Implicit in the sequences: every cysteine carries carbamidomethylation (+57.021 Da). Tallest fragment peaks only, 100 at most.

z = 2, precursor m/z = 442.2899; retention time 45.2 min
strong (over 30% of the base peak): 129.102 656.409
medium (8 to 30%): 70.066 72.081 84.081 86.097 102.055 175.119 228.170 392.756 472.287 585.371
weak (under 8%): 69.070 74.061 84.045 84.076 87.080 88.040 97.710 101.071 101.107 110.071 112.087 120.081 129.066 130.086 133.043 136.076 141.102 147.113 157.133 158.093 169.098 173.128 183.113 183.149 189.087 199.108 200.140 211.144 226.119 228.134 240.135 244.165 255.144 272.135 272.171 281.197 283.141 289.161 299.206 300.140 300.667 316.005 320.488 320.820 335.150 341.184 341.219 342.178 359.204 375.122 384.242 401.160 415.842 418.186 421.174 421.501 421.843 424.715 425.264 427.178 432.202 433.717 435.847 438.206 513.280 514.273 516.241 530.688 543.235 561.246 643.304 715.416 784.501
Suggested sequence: VKAIISPR
Chance of being right: 99%
Calculated monoisotopic mass: 882.5651 Da
Precursor error: +0.2 ppm
Explained intensity: 49%
Cleavages seen: 7 of 7
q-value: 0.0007
Source protein: Serine/arginine repetitive matrix protein 2 (SRRM2, Q9UQ35)
Species: Homo sapiens
Neutral mass: 882.565 Da
Residues the ladder does not order: none
Ion assignments:
imm P: 70.066
imm V: 72.081
imm K-NH3: 84.081
imm L/I: 86.097
imm K: 101.107
imm R-NH3: 112.087
y1-NH3: 158.093
y1: 175.119
int. KA: 200.140
b2-NH3: 211.144
y4-NH3^2: 228.134
b2: 228.170
y2-NH3: 255.144
y2: 272.171
b3-H2O: 281.197
b3: 299.206
y3-NH3: 342.178
y3: 359.204
y7-NH3^2: 384.242
y7^2: 392.756
y4: 472.287
y5: 585.371
y6: 656.409
y7: 784.501

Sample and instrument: Organisms in this study: Homo sapiens and Mus musculus. The proteins were cleaved with trypsin. Data were collected on Q Exactive.